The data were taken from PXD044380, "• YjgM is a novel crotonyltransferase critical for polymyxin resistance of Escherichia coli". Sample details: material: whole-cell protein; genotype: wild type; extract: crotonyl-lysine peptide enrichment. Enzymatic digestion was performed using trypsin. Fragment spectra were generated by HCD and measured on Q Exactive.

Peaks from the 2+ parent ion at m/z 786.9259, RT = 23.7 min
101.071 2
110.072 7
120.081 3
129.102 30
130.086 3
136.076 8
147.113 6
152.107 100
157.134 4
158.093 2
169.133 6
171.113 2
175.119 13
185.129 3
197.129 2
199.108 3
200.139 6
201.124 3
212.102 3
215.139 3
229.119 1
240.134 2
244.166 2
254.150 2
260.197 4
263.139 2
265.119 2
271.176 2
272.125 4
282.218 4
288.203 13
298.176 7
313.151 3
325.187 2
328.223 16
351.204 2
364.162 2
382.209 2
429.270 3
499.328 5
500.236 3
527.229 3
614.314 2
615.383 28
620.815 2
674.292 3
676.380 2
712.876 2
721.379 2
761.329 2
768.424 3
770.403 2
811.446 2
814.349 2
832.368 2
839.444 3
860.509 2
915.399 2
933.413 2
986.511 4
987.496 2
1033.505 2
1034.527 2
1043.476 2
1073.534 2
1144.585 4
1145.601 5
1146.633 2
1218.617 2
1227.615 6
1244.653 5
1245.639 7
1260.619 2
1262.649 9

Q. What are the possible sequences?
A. IAKPEHYFSATK(+68.03)L
Estimated probability: 99%

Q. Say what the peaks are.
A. 110.07 -> immonium H; 120.08 -> immonium F; 136.08 -> immonium Y; 157.13 -> a2; 185.13 -> b2; 328.22 -> y2; 364.16 -> int. PEH; 429.27 -> y3; 527.23 -> int. PEHY; 614.31 -> b11-H2O++; 674.29 -> int. PEHYF; 676.38 -> b6; 712.88 -> b12-NH3++; 721.38 -> b12++; 761.33 -> int. PEHYFS; 811.45 -> a7; 839.44 -> b7; 986.51 -> b8; 1034.53 -> y8; 1073.53 -> b9; 1144.59 -> b10; 1227.62 -> b11-H2O; 1245.64 -> b11; 1260.62 -> y10

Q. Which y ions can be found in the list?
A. y2, y3, y8 and y10.

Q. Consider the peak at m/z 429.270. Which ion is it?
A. The signal at m/z 429.270 is annotated y3: the last 3 residues (TKL), charge 1+.